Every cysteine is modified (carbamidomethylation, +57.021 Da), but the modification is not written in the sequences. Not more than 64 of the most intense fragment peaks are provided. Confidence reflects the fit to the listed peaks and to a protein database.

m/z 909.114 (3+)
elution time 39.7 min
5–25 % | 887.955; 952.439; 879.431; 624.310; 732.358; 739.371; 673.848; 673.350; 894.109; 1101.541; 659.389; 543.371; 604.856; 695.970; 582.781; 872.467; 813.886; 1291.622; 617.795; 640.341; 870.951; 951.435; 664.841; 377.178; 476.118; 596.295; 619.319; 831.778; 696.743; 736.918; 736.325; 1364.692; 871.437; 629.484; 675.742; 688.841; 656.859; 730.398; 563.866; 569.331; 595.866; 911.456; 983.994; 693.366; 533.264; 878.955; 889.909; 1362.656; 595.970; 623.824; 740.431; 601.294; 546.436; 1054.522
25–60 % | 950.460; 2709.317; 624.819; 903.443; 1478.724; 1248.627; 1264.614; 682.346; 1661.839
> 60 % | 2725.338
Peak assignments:
624.310 → b(11)-NH3^2
624.819 → y(12)^2
673.350 → b(12)-H2O^2
673.848 → b(12)-NH3^2
682.346 → b(12)^2
739.371 → b(13)^2
872.467 → b(8)
878.955 → b(16)-H2O^2
879.431 → b(16)-NH3^2
887.955 → b(16)^2
903.443 → parent-NH3^3
951.435 → y(9)
983.994 → y(18)^2
1248.627 → y(12)
1264.614 → b(11)
1362.656 → y(13)
1661.839 → b(15)
2725.338 → parent
Call: AELKGEMLQYTVNPSIPASTFN(+0.98)ADK
Confidence in the match: 30%
Close rivals: AELKGEMLQYTVN(+0.98)PSIPASTFNADK, probability 5%; another sequence or form, probability 65%
The fragments leave the site open.
Precursor neutral mass: 2724.320 Da

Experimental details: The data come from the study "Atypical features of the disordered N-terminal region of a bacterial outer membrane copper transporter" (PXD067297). Taxon: Caulobacter vibrioides NA1000. Sample details: strain: NA1000; medium: PYE. For digestion, trypsin was used. Acquisition instrument: timsTOF Pro.